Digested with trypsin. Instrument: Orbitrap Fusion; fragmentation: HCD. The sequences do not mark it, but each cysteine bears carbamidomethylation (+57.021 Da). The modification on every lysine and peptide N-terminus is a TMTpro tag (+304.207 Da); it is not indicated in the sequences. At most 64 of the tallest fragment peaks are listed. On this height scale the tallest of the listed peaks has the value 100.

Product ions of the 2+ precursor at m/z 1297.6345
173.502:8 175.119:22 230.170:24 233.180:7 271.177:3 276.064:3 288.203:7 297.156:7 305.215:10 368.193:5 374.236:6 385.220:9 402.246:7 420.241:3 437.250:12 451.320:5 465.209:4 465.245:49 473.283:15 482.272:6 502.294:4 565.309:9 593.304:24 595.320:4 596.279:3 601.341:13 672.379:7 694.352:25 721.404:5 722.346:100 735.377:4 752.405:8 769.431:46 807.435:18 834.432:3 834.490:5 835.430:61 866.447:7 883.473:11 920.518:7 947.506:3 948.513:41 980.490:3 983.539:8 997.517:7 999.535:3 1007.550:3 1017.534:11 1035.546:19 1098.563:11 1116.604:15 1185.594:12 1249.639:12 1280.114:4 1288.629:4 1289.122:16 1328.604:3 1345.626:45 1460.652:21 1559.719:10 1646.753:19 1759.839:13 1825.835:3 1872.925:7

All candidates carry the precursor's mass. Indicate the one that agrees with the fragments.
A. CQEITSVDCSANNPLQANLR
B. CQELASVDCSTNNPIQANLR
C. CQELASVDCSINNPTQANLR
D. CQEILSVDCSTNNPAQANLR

Candidate D: CQEILSVDCSTNNPAQANLR. Ion matches (b and y): 11 for A, 12 for B, 12 for C and 25 for D.

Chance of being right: 0.99
Annotation: 175.119 = y1; 271.177 = y2-NH3; 276.064 = int(DC); 288.203 = y2; 297.156 = int(PAQ); 305.215 = cleaved tag; 368.193 = int(PAQA); 385.220 = y3-NH3; 402.246 = y3; 437.250 = a1; 465.245 = b1; 473.283 = y4; 565.309 = a2; 593.304 = b2; 595.320 = int(PAQANL); 601.341 = y5; 672.379 = y6; 694.352 = a3; 722.346 = b3; 752.405 = y7-NH3; 769.431 = y7; 807.435 = a4; 835.430 = b4; 866.447 = y8-NH3; 883.473 = y8; 920.518 = a5; 948.513 = b5; 980.490 = y9-NH3; 997.517 = y9; 1007.550 = a6; 1017.534 = b6-H2O; 1035.546 = b6; 1098.563 = y10; 1116.604 = b7-H2O; 1185.594 = y11; 1249.639 = b8; 1288.629 = precursor-H2O²⁺; 1289.122 = precursor-NH3²⁺; 1328.604 = y12-NH3; 1345.626 = y12; 1460.652 = y13; 1559.719 = y14; 1646.753 = y15; 1759.839 = y16; 1825.835 = b13; 1872.925 = y17